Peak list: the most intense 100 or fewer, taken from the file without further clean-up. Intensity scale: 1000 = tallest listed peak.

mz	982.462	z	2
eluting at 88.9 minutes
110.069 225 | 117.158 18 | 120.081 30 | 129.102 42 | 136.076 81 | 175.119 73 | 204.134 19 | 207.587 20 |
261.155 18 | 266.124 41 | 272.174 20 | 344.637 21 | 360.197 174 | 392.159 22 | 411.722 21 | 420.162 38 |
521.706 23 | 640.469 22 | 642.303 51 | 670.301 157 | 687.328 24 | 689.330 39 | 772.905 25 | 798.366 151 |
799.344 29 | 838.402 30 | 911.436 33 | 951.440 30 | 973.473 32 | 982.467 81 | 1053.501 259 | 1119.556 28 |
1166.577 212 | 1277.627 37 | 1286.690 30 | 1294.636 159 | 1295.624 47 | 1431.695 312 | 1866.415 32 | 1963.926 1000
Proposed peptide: C(pyrocam)YLLHQISQSYLDQGR
Probability: 70%
Precursor neutral mass: 1962.909 Da
Identified fragments: 110.069 = Imm-H; 136.076 = Imm-Y; 175.119 = y1; 266.124 = internal HQ; 360.197 = y3; 392.159 = a3; 420.162 = b3; 642.303 = a5; 670.301 = b5; 772.905 = y13^2; 798.366 = b6; 838.402 = y7; 911.436 = b7; 973.473 = precursor-18^2; 982.467 = precursor^2; 1053.501 = y9; 1166.577 = y10; 1277.627 = y11-17; 1294.636 = y11; 1431.695 = y12; 1963.926 = precursor

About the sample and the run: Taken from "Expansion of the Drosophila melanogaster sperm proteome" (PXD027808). Origin (species): Drosophila melanogaster. Conditions of this sample: strain: w1118; material: sperm from seminal vesicles; time: 7 days old; medium: cornmeal medium. The peptides result from digestion with trypsin. The instrument was Q Exactive.